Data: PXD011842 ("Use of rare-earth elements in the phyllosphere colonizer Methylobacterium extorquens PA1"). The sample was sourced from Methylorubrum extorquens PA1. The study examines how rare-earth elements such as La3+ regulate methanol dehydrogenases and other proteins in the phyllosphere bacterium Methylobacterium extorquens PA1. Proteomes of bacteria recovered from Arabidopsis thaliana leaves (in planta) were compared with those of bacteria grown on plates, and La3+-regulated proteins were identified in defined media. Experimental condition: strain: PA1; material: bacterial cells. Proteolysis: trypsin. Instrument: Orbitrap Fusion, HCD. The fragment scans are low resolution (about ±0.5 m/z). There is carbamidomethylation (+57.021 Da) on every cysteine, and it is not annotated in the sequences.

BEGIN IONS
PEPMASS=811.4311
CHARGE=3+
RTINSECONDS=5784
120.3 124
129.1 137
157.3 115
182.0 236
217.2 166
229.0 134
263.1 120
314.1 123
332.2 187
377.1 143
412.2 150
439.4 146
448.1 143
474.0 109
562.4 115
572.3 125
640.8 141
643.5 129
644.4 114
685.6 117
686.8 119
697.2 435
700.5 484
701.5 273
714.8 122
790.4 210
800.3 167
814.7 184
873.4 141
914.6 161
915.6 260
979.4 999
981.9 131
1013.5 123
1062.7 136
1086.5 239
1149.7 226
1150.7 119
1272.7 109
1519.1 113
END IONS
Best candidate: DM(+15.99)GGVPDLLFVIDTNKEQLAIK [fairly confident]
Mods: oxidation on M2
Elemental formula: C108H178N26O35S
Calculated monoisotopic mass: 2431.2669 Da
Error: +1.9 ppm
Explained intensity: 32%
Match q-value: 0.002
Precursor neutral mass: 2431.271 Da
Order taken from the database: D1-M2, P6-D7, I12-E17, Q18-K22
Labelled peaks: 572.3 (y5) | 1272.7 (y11) | 686.8 (y12^2 +V) | 1519.1 (y13 +F) | 873.4 (y15^2 +LL) | 979.4 (y17^2 +PD) | 263.1 (b2 +DM(+15.99)) | 377.1 (b4 +GG) | 914.6 (b9) | 129.1 (y1-18) | 448.1 (a5) | 120.3 (Imm-F)